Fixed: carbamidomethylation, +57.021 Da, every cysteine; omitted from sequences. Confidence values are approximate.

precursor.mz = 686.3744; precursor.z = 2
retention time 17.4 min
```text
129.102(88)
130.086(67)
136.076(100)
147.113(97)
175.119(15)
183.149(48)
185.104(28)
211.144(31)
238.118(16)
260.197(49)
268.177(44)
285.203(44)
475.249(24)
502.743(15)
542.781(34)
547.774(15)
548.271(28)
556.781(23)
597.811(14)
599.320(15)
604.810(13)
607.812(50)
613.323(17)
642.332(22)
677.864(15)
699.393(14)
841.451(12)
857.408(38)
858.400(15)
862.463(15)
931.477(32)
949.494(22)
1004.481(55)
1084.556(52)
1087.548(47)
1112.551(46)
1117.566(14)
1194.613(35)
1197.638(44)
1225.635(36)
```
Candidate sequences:
1. KRPPGYYSYLK: firm
Modified residues: none
Calculated monoisotopic mass: 1370.7347 Da
Explained intensity: 67%
Cleavages seen: 6 of 10
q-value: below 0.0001
Source protein: Ubiquitin carboxyl-terminal hydrolase 10 (USP10, Q14694)
Neutral mass: 1370.734 Da
Order not fixed by the main ion series: K1-R2, P3-Y6
Identified fragments:
```text
129.102(88) y1-H2O
130.086(67) y1-NH3
136.076(100) imm. Y
147.113(97) y1
175.119(15) ?
183.149(48) ?
185.104(28) ?
211.144(31) ?
238.118(16) ?
260.197(49) y2
268.177(44) b2-NH3
285.203(44) b2
475.249(24) b8++
502.743(15) ?
542.781(34) ?
547.774(15) b9-H2O++
548.271(28) b9-NH3++
556.781(23) b9++
597.811(14) ?
599.320(15) ?
604.810(13) b10-NH3++
607.812(50) ?
613.323(17) b10++
642.332(22) ?
677.864(15) prec-NH3++
699.393(14) b6
841.451(12) ?
857.408(38) ?
858.400(15) ?
862.463(15) b7
931.477(32) b8-H2O
949.494(22) b8
1004.481(55) ?
1084.556(52) a9
1087.548(47) y9
1112.551(46) b9
1117.566(14) ?
1194.613(35) ?
1197.638(44) a10
1225.635(36) b10
```

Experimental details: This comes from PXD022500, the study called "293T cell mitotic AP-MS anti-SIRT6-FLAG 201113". Sample species: Homo sapiens. Sample details: strain: HEK293T; material: cells; treatment: paclitaxel (mitotic arrest); time: mitosis; medium: DMEM with 10% fetal bovine serum; extract: anti-FLAG immunoprecipitation, in-gel digest. Proteolysis: trypsin. Tandem mass spectra were obtained on Q Exactive HF by means of HCD fragmentation.